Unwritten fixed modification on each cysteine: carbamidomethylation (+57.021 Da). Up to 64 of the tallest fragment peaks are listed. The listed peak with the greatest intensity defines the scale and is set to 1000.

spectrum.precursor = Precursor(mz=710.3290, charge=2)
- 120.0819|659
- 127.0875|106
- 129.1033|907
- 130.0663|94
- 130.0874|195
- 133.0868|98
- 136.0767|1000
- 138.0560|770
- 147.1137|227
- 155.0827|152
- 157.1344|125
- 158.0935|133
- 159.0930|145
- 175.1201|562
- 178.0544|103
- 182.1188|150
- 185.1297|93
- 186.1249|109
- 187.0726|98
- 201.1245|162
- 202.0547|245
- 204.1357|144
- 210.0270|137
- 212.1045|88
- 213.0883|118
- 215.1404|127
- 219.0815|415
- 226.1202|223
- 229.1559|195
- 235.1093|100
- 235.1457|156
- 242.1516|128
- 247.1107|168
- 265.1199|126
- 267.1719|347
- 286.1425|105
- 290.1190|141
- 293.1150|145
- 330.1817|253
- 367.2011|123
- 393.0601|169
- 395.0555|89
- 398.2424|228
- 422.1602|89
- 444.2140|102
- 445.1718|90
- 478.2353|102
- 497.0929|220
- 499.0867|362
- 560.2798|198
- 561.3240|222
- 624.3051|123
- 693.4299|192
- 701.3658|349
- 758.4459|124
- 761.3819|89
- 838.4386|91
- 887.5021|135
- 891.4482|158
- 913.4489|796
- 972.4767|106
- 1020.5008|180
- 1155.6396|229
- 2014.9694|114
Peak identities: 147.1137: y1 +K | 204.1357: y2 +G | 367.2011: y3 +Y | 624.3051: y5 +EQ | 838.4386: y7 +TL | 219.0815: b2 +AM(+15.99) | 290.1190: b3 +A | 129.1033: y1-H2O | 130.0874: y1-NH3 | 186.1249: y2-H2O | 478.2353: y4-NH3 | 155.0827: b2-CH4SO | 226.1202: b3-CH4SO | 136.0767: imm. Y
Hits:
- AM(+15.99)AYETLEQYGK, 99%
Theoretical neutral mass: 1418.6388 Da
Mass error: +3.3 ppm
Explained intensity: 28%
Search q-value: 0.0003
Source protein: Sperm-associated antigen 1 (SPAG1, Q07617)
Neutral mass: 1418.643 Da
Stretches of unproven order: A1-M2, Y4-E5, T6-L7, E8-Q9

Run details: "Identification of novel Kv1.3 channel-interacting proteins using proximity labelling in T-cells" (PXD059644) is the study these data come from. Sample origin: Homo sapiens. The sample: strain: Jurkat clone E6-1; material: cells; medium: RPMI-1640 with 10% FBS. Proteins were proteolysed with trypsin. The mass spectrometer was Q Exactive. Peaks come from MaxQuant's processed lists, in which most multiply charged fragments are given as 1+.